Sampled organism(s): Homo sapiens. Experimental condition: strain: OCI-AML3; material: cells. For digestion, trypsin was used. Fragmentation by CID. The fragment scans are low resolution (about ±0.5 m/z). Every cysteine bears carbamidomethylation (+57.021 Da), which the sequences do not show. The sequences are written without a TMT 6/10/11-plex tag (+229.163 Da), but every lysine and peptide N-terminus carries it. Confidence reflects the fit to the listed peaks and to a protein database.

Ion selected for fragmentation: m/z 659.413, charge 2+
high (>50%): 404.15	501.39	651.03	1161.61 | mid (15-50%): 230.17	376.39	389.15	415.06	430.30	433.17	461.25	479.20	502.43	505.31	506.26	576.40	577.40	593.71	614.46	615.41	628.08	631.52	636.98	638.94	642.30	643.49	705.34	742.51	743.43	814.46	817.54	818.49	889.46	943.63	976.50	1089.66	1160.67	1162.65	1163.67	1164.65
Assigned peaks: y1 376.39; y2 505.31; y3 576.40; y5 817.54; b2 430.30; b3 501.39; b4 614.46; b5 742.51
Best candidate: SLALQAEK (more likely than not, 80%); else SLALAEQK (less likely, 20%)
Another sequence also explains some of the peaks.
Neutral mass: 1316.811 Da